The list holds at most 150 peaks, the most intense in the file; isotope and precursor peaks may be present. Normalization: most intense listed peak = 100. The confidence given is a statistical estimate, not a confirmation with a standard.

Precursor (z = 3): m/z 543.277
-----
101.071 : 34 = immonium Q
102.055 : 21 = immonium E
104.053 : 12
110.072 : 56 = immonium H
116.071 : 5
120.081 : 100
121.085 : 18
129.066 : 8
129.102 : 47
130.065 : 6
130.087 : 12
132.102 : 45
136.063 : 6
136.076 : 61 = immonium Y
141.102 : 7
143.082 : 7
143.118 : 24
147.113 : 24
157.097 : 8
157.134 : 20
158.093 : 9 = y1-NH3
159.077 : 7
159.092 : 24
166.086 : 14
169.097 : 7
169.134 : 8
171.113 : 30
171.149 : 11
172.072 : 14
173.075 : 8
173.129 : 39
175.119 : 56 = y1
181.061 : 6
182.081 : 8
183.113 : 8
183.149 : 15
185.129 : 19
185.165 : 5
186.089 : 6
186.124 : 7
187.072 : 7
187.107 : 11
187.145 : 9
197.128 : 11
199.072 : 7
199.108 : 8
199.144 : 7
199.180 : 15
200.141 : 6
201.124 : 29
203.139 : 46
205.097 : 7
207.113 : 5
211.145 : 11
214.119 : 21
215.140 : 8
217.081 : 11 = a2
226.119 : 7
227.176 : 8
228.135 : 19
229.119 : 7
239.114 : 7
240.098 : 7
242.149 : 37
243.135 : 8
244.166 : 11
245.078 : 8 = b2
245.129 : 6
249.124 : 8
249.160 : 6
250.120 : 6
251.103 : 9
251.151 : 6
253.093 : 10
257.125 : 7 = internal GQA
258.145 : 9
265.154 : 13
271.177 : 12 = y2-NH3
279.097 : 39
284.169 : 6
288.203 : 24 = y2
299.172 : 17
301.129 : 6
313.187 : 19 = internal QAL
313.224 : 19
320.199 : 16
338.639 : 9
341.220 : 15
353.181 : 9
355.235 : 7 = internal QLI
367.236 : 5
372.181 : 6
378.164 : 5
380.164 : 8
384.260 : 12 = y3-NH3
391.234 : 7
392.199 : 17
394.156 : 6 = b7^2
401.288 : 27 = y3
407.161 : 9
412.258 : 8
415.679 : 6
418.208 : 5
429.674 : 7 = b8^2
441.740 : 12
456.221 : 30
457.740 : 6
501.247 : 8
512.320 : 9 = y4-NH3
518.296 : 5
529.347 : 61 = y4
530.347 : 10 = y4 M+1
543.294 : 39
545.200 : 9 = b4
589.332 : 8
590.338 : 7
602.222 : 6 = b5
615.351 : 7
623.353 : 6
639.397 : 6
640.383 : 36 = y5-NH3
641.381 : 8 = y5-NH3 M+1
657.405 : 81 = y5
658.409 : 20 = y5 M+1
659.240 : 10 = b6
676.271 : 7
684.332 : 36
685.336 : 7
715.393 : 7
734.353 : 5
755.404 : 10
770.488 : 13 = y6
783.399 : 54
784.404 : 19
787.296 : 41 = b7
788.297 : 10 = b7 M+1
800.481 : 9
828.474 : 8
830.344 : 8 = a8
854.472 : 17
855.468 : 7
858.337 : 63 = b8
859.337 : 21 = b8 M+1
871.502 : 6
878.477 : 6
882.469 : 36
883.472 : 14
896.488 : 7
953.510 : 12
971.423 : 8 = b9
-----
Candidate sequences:
  DEYHGGQALQQLIR, probability 0.99
Intensity explained: 33% | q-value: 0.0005 | Protein: Ribosome-associated complex subunit SSZ1 (SSZ1, P38788) | Location: 48-61 | Taxon: Saccharomyces cerevisiae | Termini: one end was not made by the enzyme | Order taken from the database: D1-E2, Y3-H4

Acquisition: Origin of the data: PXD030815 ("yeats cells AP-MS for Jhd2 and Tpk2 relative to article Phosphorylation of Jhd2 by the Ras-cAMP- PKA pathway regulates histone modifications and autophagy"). Organism of origin: Saccharomyces cerevisiae. Experimental condition: material: affinity-purified protein complexes from cell lysate; medium: YPD rich medium; time: grown to OD600 1.0; extract: anti-FLAG or IgG bead affinity purification, on-bead trypsin digest. The protease here was trypsin. Instrument: Q Exactive HF (fragmentation by HCD).